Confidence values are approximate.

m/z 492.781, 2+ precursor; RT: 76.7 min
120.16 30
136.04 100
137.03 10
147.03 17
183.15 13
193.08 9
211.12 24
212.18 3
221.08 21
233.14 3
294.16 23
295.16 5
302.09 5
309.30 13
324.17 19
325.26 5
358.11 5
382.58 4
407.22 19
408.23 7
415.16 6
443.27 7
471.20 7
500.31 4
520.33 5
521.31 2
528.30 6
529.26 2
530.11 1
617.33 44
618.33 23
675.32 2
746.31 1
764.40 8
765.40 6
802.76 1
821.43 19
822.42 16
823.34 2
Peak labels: 147.03 y1 +K, 294.16 y2 +F, 407.22 y3 +I, 520.33 y4 +I, 617.33 y5 +P, 309.30 y5++, 764.40 y6 +F, 821.43 y7 +G, 221.08 b2 +YG, 193.08 a2, 120.16 immonium F, 408.23 y3 isotope, 521.31 y4 isotope, 618.33 y5 isotope
Potential peptides:
1. YGFPIIFK	0.99
Calculated monoisotopic mass: 983.5480 Da; Matched intensity: 48%; Cleavages seen: 7 of 7; Residues whose order the peaks leave open: none

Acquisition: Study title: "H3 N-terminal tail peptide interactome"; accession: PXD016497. Sampled organism(s): Xenopus laevis. Protease: trypsin. The fragmentation method was HCD, and the measurements were made on Orbitrap Fusion. Low-resolution MS/MS; allow 0.5 m/z on fragment masses.